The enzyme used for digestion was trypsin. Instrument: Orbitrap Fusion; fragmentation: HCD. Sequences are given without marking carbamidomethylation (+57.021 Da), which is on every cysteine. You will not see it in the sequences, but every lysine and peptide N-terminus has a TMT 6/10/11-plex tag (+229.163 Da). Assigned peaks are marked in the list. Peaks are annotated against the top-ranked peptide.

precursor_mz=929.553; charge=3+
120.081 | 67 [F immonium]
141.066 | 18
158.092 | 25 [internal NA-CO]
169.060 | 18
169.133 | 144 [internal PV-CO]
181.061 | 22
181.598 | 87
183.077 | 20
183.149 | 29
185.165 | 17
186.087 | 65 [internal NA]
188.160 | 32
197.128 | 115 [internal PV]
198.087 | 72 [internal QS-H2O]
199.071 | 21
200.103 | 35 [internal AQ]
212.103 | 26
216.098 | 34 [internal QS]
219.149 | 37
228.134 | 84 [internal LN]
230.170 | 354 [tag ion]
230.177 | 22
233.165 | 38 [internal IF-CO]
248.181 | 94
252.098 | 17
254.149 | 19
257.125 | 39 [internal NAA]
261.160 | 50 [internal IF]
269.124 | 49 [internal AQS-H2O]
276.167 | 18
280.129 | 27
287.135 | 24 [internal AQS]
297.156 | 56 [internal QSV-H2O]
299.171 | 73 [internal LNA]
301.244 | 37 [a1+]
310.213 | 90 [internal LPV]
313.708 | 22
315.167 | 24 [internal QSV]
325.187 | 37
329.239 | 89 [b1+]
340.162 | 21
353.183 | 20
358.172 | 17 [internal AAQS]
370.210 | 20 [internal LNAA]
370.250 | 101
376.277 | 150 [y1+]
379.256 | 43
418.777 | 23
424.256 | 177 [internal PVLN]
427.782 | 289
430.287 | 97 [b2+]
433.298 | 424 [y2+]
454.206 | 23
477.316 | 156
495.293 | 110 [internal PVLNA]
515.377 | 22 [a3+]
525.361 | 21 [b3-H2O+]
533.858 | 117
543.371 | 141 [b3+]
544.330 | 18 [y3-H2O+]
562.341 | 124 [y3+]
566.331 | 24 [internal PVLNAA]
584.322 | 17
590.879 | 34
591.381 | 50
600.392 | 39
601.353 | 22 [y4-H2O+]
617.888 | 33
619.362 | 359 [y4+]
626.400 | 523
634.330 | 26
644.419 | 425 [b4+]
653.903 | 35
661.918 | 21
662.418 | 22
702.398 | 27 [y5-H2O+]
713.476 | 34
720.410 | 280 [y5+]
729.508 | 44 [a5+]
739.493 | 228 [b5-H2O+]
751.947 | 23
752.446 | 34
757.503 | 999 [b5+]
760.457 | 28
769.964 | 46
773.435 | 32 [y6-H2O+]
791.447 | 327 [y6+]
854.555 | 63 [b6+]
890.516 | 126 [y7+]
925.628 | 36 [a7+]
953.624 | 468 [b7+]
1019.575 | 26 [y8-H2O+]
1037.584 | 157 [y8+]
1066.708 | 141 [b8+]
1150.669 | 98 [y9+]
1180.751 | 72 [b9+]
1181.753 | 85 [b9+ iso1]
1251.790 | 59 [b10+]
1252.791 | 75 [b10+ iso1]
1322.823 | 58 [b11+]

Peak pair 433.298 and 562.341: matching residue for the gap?
The gap equals 129.043 and corresponds to glutamate (E), which has a residue mass of 129.043.

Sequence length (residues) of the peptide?
Residues: 23.

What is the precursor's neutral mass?
Evaluating 3 × (m/z − 1.00728) gives 2785.637 Da.

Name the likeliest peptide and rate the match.
VTLTLPVLNAAQSVIFVATGEGK (99%)

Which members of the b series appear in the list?
b1, b2, b3, b4, b5, b6, b7, b8, b9, b10 and b11.

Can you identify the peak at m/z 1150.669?
Peak m/z 1150.669 -> y9+: the last 9 residues (IFVATGEGK), charge 1+.